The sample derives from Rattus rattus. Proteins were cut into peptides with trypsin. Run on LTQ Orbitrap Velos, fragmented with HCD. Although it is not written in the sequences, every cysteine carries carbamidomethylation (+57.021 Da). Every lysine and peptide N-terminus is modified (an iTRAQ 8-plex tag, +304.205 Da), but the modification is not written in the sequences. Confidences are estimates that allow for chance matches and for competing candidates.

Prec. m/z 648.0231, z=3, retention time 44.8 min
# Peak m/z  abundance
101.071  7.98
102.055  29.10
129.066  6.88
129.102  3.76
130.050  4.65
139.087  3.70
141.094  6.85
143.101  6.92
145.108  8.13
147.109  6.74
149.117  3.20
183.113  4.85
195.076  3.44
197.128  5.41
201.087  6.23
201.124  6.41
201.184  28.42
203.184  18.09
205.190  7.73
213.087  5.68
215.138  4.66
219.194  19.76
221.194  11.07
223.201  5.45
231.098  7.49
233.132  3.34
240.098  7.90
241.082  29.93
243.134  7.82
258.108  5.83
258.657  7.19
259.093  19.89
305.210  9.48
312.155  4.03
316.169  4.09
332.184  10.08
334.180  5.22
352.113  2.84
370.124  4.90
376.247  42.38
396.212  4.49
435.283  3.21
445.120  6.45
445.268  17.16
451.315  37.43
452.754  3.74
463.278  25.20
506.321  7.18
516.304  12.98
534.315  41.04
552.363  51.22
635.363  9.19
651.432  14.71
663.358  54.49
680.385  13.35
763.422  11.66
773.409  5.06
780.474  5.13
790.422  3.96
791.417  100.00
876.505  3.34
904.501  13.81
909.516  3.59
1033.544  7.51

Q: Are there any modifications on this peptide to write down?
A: No, none.

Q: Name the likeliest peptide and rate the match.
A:
#1 ASAEQIEEEVTK (confidence 0.99)

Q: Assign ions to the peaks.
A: 451.315 = y1, 552.363 = y2, 651.432 = y3, 780.474 = y4, 909.516 = y5, 376.247 = b1, 463.278 = b2, 534.315 = b3, 663.358 = b4, 791.417 = b5, 904.501 = b6, 1033.544 = b7, 445.268 = b2-H2O, 516.304 = b3-H2O, 773.409 = b5-H2O, 435.283 = a2, 506.321 = a3, 635.363 = a4, 763.422 = a5, 876.505 = a6, 183.113 = internal-VT-H2O, 201.087 = internal-AE, 201.124 = internal-VT, 215.138 = internal-IE-CO, 231.098 = internal-EE-CO, 240.098 = internal-EQ-H2O, 241.082 = internal-EE-H2O, 243.134 = internal-IE, 258.108 = internal-EQ, 259.093 = internal-EE, 101.071 = imm. Q, 102.055 = imm. E, 305.210 = tag ion

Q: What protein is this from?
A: Histidine--tRNA ligase, cytoplasmic (Hars1, Q4QQV4, Rattus norvegicus), residues 26 to 37; it is shared, with other genes numbering 1.